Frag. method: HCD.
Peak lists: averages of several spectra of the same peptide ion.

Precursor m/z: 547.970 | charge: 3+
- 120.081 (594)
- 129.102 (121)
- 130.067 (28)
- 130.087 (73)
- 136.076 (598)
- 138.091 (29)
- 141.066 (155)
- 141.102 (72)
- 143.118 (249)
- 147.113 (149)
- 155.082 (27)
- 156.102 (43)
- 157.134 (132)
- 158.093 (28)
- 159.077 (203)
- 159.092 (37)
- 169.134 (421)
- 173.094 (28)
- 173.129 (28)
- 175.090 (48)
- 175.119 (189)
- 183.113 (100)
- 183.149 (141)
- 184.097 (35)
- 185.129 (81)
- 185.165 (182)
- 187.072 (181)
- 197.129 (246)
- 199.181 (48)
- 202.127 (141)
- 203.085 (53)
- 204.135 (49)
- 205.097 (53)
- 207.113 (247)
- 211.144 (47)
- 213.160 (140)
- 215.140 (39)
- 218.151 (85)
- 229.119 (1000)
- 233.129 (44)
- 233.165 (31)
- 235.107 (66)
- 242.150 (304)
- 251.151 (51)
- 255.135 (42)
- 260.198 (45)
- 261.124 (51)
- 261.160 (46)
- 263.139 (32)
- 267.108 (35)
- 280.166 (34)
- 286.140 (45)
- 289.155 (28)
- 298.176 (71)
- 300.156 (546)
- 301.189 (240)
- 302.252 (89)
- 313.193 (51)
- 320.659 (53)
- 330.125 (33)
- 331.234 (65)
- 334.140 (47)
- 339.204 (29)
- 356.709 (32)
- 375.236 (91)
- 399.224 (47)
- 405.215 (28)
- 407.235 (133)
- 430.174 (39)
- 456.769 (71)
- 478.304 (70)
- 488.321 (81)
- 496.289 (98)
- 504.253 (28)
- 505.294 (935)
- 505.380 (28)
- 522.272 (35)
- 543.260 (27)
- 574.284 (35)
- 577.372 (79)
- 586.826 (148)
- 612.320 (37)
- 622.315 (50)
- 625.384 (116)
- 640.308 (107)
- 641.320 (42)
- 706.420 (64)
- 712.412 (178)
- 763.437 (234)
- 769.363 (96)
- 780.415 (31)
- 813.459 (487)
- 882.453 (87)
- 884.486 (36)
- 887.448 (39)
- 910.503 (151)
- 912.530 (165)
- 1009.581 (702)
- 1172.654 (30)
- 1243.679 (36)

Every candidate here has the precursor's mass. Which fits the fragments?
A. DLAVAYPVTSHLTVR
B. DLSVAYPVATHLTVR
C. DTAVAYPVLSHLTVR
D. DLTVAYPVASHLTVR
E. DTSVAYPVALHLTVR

DLAVAYPVTSHLTVR, listed as A. In terms of matched b and y ions, the counts are 19 for A, 7 for B, 7 for C, 8 for D and 5 for E.

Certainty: confident
Peaks accounted for:
175.12 → y1
375.24 → y3
488.32 → y4
625.38 → y5
313.19 → y5^2
712.41 → y6
356.71 → y6^2
813.46 → y7
407.24 → y7^2
912.53 → y8
456.77 → y8^2
1009.58 → y9
505.29 → y9^2
1172.65 → y10
586.83 → y10^2
1243.68 → y11
229.12 → b2
300.16 → b3
399.22 → b4
158.09 → y1-17
496.29 → y9-18^2
157.13 → int(LA-28)
169.13 → int(PV-28)
185.13 → int(LA)
197.13 → int(PV)
207.11 → int(AY-28)
215.14 → int(LT)
233.13 → int(YP-28)
235.11 → int(AY)
242.15 → int(AVA)
251.15 → int(HL)
261.12 → int(YP)
280.17 → int(PVT-18)
298.18 → int(PVT)
405.22 → int(AVAY)
522.27 → int(PVTSH)
136.08 → immonium Y